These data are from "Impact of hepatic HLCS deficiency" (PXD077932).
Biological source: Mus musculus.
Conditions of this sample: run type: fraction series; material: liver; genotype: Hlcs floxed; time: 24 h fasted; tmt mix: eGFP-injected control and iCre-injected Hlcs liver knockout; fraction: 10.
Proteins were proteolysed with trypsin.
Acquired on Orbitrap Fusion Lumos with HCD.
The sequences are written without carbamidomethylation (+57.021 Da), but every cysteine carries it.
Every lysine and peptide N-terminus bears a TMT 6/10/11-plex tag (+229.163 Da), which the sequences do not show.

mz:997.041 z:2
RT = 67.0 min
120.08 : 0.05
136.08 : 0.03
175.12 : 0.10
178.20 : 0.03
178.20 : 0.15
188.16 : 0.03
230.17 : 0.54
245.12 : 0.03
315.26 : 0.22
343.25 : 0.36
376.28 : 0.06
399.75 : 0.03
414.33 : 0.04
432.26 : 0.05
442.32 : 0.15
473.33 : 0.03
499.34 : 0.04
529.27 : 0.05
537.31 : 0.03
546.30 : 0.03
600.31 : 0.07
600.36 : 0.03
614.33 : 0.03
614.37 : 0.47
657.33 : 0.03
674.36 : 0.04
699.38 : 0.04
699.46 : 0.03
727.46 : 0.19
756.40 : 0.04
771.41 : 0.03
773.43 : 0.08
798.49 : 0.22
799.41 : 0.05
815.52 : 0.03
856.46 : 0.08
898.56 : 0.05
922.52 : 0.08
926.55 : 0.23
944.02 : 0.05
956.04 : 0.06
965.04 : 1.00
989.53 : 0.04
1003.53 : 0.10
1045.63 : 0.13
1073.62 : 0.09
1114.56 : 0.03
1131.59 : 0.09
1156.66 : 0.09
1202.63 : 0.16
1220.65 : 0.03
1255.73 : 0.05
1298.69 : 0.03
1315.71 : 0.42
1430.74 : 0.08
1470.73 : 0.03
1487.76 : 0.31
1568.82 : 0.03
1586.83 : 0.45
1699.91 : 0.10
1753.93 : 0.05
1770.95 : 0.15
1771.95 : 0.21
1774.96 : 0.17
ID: IVGDLAQFM(ox)VQNGLSR (prob. 99%)
PTMs: oxidation on M9
Calculated monoisotopic mass: 1992.0665 Da
Explained intensity: 78%
Backbone bonds with an ion: 13 of 15
Stretches of unproven order: G13-S15
Ions assigned:
175.12: y(1)
432.26: y(4)
546.30: y(5)
674.36: y(6)
773.43: y(7)
343.25: b(1)
442.32: b(2)
499.34: b(3)
614.37: b(4)
727.46: b(5)
798.49: b(6)
926.55: b(7)
1073.62: b(8)
1220.65: b(9)
245.12: y(2)-NH3
529.27: y(5)-NH3
657.33: y(6)-NH3
756.40: y(7)-NH3
856.46: y(8)-CH4SO
1003.53: y(9)-CH4SO
1131.59: y(10)-CH4SO
1202.63: y(11)-CH4SO
1315.71: y(12)-CH4SO
1430.74: y(13)-CH4SO
1487.76: y(14)-CH4SO
1586.83: y(15)-CH4SO
1156.66: b(9)-CH4SO
1255.73: b(10)-CH4SO
315.26: a(1)
414.33: a(2)
699.46: a(5)
898.56: a(7)
1045.63: a(8)
965.04: precursor-CH4SO^2
120.08: immonium F
230.17: cleaved tag